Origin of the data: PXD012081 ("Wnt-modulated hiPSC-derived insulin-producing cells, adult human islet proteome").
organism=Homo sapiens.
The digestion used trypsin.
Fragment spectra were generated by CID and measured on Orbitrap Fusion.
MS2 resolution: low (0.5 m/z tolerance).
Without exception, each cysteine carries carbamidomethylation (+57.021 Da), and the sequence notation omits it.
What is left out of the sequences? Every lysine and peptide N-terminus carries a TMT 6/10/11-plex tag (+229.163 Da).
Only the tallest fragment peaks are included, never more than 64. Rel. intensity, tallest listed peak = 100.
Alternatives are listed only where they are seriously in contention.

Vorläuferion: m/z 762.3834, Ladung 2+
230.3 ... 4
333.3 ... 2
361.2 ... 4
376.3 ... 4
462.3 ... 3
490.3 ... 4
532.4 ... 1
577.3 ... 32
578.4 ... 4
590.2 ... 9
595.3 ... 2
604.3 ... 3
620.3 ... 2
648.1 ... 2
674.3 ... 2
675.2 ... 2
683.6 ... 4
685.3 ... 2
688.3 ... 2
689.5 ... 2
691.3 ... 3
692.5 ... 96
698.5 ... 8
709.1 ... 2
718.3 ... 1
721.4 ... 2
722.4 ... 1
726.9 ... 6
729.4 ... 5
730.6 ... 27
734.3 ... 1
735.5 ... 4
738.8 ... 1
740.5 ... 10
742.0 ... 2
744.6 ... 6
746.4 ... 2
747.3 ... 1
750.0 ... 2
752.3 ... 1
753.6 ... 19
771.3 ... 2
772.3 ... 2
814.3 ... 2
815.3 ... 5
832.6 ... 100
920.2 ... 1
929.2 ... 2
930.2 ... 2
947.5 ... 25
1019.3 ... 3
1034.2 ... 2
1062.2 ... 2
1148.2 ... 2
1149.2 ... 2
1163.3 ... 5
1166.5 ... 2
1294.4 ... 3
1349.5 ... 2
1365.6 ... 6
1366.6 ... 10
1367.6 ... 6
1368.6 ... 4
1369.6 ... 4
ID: MTDDPMNNK
How sure: 0.99
Mods: only the fixed ones; Elemental formula: C57[13C]8H108N14[15N]2O21S2; Monoisotopic mass: 1522.7525 Da; Precursor mass error: -0.2 ppm; Share of listed intensity explained: 62%; Protein's organism: Homo sapiens; Neutral mass: 1522.752 Da
Assigned peaks: {"y5+": 832.6, "b4+": 692.5, "b3+": 577.3, "y6+": 947.5, "precursor-H2O++": 753.6, "b1+": 361.2, "b3+ isotope": 578.4, "y4+": 735.5, "y1+": 376.3, "y2+": 490.3, "y3+": 604.3, "b2+": 462.3, "b5-NH3+": 772.3, "b4-H2O+": 674.3}